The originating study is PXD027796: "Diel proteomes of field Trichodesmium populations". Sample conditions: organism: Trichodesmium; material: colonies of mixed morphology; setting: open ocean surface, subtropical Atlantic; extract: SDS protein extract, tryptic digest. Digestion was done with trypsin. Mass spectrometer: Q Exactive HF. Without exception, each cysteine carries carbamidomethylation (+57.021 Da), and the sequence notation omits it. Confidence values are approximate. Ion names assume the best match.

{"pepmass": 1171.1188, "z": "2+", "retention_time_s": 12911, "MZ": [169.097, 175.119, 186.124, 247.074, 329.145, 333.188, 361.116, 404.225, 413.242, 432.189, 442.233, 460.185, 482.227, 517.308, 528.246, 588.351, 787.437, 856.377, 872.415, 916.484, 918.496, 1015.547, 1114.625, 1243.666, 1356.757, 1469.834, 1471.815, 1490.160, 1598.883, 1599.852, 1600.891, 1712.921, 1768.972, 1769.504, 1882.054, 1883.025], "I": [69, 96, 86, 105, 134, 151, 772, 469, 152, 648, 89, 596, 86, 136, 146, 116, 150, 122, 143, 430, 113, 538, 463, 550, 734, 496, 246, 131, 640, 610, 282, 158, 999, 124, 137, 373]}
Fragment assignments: 175.119 (y1 +R) | 333.188 (y3 +SA) | 404.225 (y4 +A) | 517.308 (y5 +I) | 588.351 (y6 +A) | 787.437 (y8 +QA) | 916.484 (y9 +E) | 1015.547 (y10 +V) | 1114.625 (y11 +V) | 1243.666 (y12 +E) | 1356.757 (y13 +I) | 1469.834 (y14 +I) | 1598.883 (y15 +E) | 1768.972 (y17 +GL) | 1882.054 (y18 +I) | 247.074 (b2 +MD) | 361.116 (b3 +N) | 460.185 (b4 +V) | 872.415 (b8) | 432.189 (a4) | 329.145 (internal-DNV) | 413.242 (internal-IGLE)
Best hit: MDNVIGLEIIEVVEQAAIASAR
Conf.: firm
Close rivals: none found
Chemical formula: C101H173N27O34S
Error: -5.5 ppm
Share of listed intensity explained: 77%
Residues whose order the peaks leave open: M1-D2, G6-L7, Q15-A16, S20-A21